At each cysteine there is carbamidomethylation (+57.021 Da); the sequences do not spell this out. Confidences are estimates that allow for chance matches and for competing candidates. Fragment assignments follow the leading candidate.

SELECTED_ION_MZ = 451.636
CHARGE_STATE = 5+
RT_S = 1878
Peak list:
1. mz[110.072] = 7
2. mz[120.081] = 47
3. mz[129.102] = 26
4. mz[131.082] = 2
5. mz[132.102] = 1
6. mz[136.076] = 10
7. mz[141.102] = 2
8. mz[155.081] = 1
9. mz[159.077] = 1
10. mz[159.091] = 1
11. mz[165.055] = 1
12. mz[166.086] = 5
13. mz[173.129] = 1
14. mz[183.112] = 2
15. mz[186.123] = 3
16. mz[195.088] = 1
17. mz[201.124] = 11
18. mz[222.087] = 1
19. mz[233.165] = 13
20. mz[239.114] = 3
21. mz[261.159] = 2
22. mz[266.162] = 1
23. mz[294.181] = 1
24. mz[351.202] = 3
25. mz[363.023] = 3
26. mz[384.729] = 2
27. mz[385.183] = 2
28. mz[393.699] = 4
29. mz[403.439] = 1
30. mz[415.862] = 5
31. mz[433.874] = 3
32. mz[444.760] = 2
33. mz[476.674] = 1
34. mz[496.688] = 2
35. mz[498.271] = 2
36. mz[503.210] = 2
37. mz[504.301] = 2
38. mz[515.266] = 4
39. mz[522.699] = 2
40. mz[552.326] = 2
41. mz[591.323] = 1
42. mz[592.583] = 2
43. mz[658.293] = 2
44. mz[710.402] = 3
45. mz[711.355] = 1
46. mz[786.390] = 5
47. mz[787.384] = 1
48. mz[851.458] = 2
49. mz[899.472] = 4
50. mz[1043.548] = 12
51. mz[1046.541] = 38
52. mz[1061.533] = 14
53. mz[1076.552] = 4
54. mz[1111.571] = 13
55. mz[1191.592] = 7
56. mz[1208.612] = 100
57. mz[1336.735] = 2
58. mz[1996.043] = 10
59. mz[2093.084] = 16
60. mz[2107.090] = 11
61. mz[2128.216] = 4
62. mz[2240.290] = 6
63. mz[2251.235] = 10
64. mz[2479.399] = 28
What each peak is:
imm(H)	110.07
imm(F)	120.08
imm(Y)	136.08
internal-PG	155.08
y1	166.09
b3-H2O²⁺	186.12
a2	233.17
b2	261.16
internal-HK	266.16
y2	294.18
y3	351.20
b6²⁺	384.73
y4	498.27
b8-NH3²⁺	515.27
internal-PGQKYH	711.36
b8	1046.54
y9	1111.57
y10-NH3	1191.59
y10	1208.61
y17	2107.09
Potential peptides:
1. FLKNHKYDPGQKYHFGKF, 0.99
Chemical formula: C109H152N28O25
Intensity explained: 56%
Backbone bonds with an ion: 9 of 17
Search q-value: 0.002
Source protein: Gastricsin (Pgc, Q9D7R7)
Measured neutral mass: 2253.144 Da
Order taken from the database: K3-K6, Y7-D8, G10-H14

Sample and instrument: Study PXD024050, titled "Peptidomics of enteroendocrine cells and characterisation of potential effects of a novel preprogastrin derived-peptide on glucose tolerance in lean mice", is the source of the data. organism=Mus musculus. No digest: the peptides were measured without adding a protease. MS instrument: Q Exactive.